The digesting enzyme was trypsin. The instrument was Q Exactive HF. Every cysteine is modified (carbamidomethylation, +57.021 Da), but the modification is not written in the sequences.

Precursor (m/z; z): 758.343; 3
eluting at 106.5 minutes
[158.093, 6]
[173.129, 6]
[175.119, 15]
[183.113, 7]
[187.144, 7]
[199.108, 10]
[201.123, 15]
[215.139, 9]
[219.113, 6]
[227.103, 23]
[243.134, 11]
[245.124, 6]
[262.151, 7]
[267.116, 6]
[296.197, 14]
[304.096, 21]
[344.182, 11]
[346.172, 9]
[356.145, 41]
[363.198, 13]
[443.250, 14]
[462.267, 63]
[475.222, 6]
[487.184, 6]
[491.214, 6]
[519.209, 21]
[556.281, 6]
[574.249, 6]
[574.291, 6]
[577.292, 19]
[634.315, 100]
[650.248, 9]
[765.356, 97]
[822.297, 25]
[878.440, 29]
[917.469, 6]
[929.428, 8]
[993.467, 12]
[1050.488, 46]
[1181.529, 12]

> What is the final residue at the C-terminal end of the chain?
Arginine, symbol R.

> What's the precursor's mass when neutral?
Mass (neutral) 2272.007 Da, computed as (m/z − 1.00728) × 3.

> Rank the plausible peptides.
VTIEMPEEYMGDIMGDVTSR - 0.99

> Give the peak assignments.
y6 (634.315); y7 (765.356); y4 (462.267); y10 (1050.488); int(PEE) (356.145); y8 (878.440); int(PE) (227.103); int(MGD) (304.096); int(PEEY) (519.209); y5 (577.292); b2 (201.123); y1 (175.119); b4 (443.250); b3-18 (296.197); y3 (363.198); y9 (993.467); y11 (1181.529); int(IE) (243.134); int(TIE) (344.182); int(PE-28) (199.108); y3-17 (346.172); int(TI) (215.139); int(PEEYM) (650.248); b8 (929.428); b2-18 (183.113); y2 (262.151); int(TI-28) (187.144); a2 (173.129); y2-17 (245.124); b5-18 (556.281); b5 (574.291); int(EMPE) (487.184); int(TIEM) (475.222); y1-17 (158.093)

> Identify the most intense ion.
That peak, m/z 634.315, is y6: the last 6 residues (GDVTSR), charge 1+.

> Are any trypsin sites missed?
Zero.

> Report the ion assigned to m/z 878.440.
m/z 878.440 is identified as y8, representing the last 8 residues (IMGDVTSR), charge 1+.